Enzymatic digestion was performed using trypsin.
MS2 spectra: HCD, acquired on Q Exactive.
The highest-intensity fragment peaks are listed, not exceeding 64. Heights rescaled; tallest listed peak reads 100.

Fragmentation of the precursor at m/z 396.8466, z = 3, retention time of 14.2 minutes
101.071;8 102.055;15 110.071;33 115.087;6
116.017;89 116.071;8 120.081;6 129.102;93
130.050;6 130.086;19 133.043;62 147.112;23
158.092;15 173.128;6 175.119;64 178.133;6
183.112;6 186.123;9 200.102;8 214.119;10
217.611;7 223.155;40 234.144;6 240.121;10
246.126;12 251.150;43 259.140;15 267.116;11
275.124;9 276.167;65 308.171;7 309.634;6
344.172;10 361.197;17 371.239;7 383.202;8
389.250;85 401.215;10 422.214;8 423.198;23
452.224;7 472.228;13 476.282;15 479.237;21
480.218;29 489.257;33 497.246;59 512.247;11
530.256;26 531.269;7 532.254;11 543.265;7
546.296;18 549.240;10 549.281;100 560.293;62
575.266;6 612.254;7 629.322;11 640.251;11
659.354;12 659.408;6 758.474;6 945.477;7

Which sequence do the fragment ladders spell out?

Precursor m/z 396.8466, charge 3+, neutral mass 1187.518 Da.

From the C-terminus, the y series, with water plus one proton (19.018) as its origin:
y1 175.119: +156.101 = R
y2 276.167: +101.048 = T
y3 389.250: +113.083 = L/I
y4 549.281: +160.031 = C(+57.02)
Difference between MH+ and the last y ion: 639.24 = residues not identified by this step

b series, read from the N-terminus, starting from a proton (1.007):
b2 251.150: +250.143 = possibly H + L/I
b3 308.171: +57.021 = G
b4 423.198: +115.027 = D
b5 480.218: +57.020 = G
b6 640.251: +160.033 = C(+57.02)

These singly charged ions give only part of the sequence: (250.143 Da)GDGC[+57.0215]C[+57.0215]LTR. Each L may be isoleucine.

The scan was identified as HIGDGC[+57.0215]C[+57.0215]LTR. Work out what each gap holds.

HI weighs 250.143, for the gap of 250.143.
The whole peptide comes to 1187.518 Da, against 1187.518 measured.

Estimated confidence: confident, 99%
Peak identities:
ion	m/z
y1	175.119
y2	276.167
y3	389.250
y4	549.281
b2	251.150
b3	308.171
b4	423.198
b5	480.218
b6	640.251
y1-NH3	158.092
y2-NH3	259.140
y3-H2O	371.239
y3-H2O²⁺	186.123
y4-H2O	531.269
y4-NH3	532.254
a2	223.155
a5	452.224
a6	612.254
immonium H	110.071
immonium C(cam)	133.043